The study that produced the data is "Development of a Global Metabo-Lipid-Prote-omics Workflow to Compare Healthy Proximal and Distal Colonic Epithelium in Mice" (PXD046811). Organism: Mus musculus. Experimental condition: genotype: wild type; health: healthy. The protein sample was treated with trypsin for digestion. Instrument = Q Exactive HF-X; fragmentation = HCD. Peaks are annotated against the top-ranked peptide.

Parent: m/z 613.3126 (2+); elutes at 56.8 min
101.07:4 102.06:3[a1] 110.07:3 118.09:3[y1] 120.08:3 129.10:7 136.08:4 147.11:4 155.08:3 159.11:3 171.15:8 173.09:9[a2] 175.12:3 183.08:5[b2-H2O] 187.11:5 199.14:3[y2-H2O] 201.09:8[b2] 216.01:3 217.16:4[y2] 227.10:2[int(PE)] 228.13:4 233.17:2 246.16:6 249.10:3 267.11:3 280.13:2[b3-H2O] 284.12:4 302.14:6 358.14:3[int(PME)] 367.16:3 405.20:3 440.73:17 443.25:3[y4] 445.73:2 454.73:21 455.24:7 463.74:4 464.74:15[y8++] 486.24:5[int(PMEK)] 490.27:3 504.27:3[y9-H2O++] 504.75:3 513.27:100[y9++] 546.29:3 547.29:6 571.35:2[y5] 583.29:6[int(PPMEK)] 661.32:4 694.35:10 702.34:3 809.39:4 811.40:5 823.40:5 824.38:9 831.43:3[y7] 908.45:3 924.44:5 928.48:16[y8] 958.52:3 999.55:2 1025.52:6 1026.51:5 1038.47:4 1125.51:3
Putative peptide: EAPPMEKPEVV
P(correct): 99%
PTMs: none; Chemical formula: C54H88N12O18S; Calculated monoisotopic mass: 1224.6060 Da; Share of listed intensity explained: 47%; Backbone bonds with an ion: 7 of 10; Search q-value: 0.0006; Measured neutral mass: 1224.611 Da; Peptide ends: one end was not made by the enzyme; Stretches of unproven order: E1-A2, M5-E6, P8-E9